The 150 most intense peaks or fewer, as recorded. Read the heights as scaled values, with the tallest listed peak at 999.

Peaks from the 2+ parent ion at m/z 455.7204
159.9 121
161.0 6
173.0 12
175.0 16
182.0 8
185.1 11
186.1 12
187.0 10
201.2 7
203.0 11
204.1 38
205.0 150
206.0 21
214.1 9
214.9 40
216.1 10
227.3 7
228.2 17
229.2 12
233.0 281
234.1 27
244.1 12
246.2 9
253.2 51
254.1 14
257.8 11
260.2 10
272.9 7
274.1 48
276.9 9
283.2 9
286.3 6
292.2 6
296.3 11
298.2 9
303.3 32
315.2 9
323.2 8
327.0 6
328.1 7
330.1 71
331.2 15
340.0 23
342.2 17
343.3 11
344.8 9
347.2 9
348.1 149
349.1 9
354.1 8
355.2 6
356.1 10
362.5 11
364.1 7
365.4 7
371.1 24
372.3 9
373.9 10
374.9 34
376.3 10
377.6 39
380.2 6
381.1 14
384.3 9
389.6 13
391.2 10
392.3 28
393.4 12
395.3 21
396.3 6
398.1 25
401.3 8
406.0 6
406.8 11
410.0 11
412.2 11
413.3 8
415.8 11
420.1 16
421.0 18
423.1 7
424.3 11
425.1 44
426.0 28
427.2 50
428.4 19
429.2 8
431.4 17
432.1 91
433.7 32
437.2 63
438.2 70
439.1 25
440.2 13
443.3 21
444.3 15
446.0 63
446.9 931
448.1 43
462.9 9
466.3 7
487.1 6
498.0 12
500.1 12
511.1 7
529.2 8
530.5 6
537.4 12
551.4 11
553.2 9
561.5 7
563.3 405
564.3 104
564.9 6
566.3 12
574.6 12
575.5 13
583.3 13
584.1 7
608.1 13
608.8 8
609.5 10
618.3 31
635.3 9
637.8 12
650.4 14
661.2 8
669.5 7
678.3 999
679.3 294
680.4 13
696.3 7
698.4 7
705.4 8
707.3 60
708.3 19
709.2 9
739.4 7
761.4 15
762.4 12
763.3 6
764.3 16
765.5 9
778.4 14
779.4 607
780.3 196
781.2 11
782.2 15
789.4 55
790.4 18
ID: MTDPYVGK [very strong, 99%]
PTMs: none; Elemental formula: C40H63N9O13S; Calculated mass: 909.4266 Da; Mass error: -0.4 ppm; Explained intensity: 67%; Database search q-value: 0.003; From protein: Elongation factor G (fusA, A0A7V9ZAA2); Residues: 316-323; Species: Thermaerobacillus caldiproteolyticus; Cleavage: one end was not made by the enzyme
Fragment assignments: y(2) = 204.1, a(2) = 205.0, b(2) = 233.0, b(3)-H2O = 330.1, b(3) = 348.1, b(4)-H2O = 427.2, b(4)-H2O isotope = 428.4, precursor-H2O++ = 446.9, y(5) = 563.3, y(5) isotope = 564.3, y(6) = 678.3, y(6) isotope = 679.3, b(6) = 707.3, b(6) isotope = 708.3, y(7) = 779.4, y(7) isotope = 780.3

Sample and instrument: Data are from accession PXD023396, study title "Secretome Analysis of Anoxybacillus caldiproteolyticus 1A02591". Biological source: Thermaerobacillus caldiproteolyticus. Experimental condition: strain: 1A02591; material: culture supernatant (secretome); medium: casein medium (0.3% casein, 0.2% yeast extract, artificial seawater, pH 7.5); time: 12 h growth at 55°C; extract: TCA/acetone precipitated proteins, trypsin digest; genome: JAEILW000000000. Protease used: trypsin. Data were collected with CID fragmentation on LTQ Orbitrap Elite. Expect fragment mass errors of up to 0.5 m/z.